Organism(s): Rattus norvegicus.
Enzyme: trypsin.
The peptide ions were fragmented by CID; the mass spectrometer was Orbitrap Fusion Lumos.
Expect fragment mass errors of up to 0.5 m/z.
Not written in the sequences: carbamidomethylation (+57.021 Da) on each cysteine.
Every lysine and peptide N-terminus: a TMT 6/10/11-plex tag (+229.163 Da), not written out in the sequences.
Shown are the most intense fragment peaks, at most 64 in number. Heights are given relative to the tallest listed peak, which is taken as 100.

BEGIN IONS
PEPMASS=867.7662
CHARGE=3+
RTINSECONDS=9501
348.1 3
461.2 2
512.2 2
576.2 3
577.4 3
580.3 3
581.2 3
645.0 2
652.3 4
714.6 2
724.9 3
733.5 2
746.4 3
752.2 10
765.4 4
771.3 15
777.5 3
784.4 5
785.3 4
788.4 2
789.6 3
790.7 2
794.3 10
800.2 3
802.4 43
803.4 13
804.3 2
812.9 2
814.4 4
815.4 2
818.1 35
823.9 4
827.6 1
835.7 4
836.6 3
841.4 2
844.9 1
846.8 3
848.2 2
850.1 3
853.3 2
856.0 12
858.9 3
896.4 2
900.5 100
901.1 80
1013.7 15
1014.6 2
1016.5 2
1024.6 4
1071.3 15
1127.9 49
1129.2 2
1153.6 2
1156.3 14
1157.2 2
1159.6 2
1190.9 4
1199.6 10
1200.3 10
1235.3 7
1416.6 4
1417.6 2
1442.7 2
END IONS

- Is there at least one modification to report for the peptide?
  Modifications to report: none.

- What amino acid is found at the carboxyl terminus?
  Asparagine, N.

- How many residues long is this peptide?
  It contains 18 residues.

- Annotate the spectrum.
  348.1 → y4
461.2 → y5
576.2 → y6
802.4 → y8
1159.6 → y9
580.3 → y9(2+)
724.9 → y11(2+)
789.6 → y12(2+)
853.3 → y13(2+)
733.5 → b4
896.4 → b5
1024.6 → b6
1153.6 → b7
1442.7 → b9
900.5 → b10(2+)
1013.7 → b12(2+)
1071.3 → b13(2+)
1127.9 → b14(2+)
1156.3 → b15(2+)
1199.6 → b16(2+)
1235.3 → b17(2+)
784.4 → y8-H2O
803.4 → y8 iso1

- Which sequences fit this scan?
  * VLQYYQECEKPEDLGSAN | 99%

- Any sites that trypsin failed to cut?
  Missed sites: 0.

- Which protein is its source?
  Mitochondrial carrier 2 (Mtch2, A0A8I6AK45), residues 209 to 226; the same sequence is also encoded elsewhere (other genes: 1).

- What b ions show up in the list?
  b4, b5, b6, b7, b9, b10, b12, b13, b14, b15, b16 and b17.

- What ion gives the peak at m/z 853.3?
  What appears at m/z 853.3 is y13(2+), namely the last 13 residues (QECEKPEDLGSAN), charge 2+.